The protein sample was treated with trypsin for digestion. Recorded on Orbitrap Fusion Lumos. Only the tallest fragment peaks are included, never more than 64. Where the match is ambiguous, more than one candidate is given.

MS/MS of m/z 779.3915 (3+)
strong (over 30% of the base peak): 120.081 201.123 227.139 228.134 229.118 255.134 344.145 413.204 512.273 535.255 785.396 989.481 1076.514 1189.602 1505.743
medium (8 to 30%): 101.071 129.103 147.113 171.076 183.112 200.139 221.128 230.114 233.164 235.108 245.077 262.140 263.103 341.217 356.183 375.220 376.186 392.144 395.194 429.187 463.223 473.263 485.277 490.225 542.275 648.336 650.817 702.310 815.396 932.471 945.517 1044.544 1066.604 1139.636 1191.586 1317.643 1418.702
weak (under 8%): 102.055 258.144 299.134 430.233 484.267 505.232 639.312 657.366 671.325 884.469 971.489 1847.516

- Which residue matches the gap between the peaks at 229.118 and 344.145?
  The interval measures 115.027 and matches aspartate (D), residue mass 115.027.

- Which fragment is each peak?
  101.07	immonium Q
102.06	immonium E
120.08	immonium F
129.10	y1-H2O
147.11	y1
200.14	internal LN-CO
201.12	a2
228.13	internal LN
229.12	b2
230.11	internal TQ
235.11	internal DF-CO
245.08	internal ED
258.14	internal LSG
262.14	y2
263.10	internal DF
341.22	internal LNL
344.15	b3
375.22	y3
376.19	internal DFL
392.14	internal EDF
429.19	internal SGFH
490.23	internal DFLN
505.23	internal EDFL
535.26	y4
648.34	y5
650.82	y11-NH3^2
785.40	y6
932.47	y7
971.49	y8-H2O
989.48	y8
1076.51	y9
1189.60	y10
1317.64	y11
1418.70	y12
1505.74	y13

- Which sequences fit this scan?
  #1 VEDFLNLSTQLSGFHIC(cam)IDK, 99%